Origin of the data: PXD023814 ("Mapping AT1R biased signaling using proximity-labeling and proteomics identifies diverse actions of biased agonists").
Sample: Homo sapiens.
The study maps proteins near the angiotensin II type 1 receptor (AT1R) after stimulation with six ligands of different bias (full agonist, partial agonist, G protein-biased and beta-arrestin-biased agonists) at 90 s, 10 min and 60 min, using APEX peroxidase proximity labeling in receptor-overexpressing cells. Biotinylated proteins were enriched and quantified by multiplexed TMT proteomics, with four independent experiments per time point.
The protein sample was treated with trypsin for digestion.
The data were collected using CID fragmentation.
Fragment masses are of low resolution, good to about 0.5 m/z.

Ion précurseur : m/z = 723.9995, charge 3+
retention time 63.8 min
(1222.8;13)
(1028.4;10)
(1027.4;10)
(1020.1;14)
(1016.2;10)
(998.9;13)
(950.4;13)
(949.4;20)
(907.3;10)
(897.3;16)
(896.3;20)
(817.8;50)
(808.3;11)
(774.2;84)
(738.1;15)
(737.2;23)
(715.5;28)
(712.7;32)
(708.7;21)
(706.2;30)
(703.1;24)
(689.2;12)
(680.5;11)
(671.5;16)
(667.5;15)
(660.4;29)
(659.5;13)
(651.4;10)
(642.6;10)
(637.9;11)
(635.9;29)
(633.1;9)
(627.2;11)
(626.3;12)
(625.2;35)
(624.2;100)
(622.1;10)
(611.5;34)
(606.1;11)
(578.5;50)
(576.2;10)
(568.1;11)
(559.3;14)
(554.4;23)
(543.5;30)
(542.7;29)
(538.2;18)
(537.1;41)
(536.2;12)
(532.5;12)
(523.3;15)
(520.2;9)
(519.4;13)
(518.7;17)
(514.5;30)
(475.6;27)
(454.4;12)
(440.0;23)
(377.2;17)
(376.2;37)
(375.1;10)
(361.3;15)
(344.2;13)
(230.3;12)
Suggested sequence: [TMT6plex]-MSYLTAMGADYLSC[Carbamidomethyl]DSR 0.99
PTMs: a TMT 6/10/11-plex tag on the N-terminus and carbamidomethylation on C14; Elemental formula: C88[13C]4H145N22[15N]O31S3; Calculated monoisotopic mass: 2168.9744 Da; Share of listed intensity explained: 39%; Cleavages seen: 9 of 16; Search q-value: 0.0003; Protein match: Tight junction protein 2 (TJP2, Q9UDY2); Precursor neutral mass: 2168.977 Da
Fragment ions:
y5 624.2
b12^2 774.2
b9^2 578.5
b13^2 817.8
y4 537.1
y5 M+1 625.2
b8^2 542.7
b10^2 635.9
y6 737.2
b6 or y16-18^2 896.3
y4 M+1 538.2
b1 361.3
y11^2 637.9
y5-18 606.1
b7 1027.4